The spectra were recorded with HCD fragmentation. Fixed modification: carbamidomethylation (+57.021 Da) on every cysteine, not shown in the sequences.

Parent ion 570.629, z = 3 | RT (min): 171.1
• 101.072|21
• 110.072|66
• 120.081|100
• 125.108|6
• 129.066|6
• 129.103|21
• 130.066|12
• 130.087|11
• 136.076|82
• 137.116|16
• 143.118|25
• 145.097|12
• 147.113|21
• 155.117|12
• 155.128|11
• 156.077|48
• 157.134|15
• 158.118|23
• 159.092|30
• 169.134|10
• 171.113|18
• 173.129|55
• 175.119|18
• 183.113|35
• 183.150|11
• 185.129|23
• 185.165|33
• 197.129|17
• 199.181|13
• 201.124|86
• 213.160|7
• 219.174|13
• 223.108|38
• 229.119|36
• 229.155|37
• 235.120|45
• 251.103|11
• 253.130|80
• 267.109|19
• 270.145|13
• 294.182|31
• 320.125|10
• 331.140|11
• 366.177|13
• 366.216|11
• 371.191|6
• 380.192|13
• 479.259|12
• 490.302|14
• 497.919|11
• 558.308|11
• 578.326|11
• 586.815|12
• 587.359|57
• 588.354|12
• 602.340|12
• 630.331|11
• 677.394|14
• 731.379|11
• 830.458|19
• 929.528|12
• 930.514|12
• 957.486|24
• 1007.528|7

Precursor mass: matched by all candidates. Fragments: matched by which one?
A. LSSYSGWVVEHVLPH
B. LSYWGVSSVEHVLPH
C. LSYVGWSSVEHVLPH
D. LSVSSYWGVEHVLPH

Answer: A
Matched b and y ions per candidate: 11 for A, 7 for B, 7 for C and 7 for D.

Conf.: near certain, 99%
Annotation: y1 at 156.077 | y2 at 253.130 | y3 at 366.216 | y5 at 602.340 | y6 at 731.379 | y7 at 830.458 | y8 at 929.528 | y9²⁺ at 558.308 | y10²⁺ at 586.815 | y11²⁺ at 630.331 | b2 at 201.124 | y2-H2O at 235.120 | b2-H2O at 183.113 | b3-H2O at 270.145 | a2 at 173.129 | int. SGW at 331.140 | int. VEH at 366.177 | int. EHVL at 479.259 | immonium H at 110.072 | immonium Y at 136.076 | immonium W at 159.092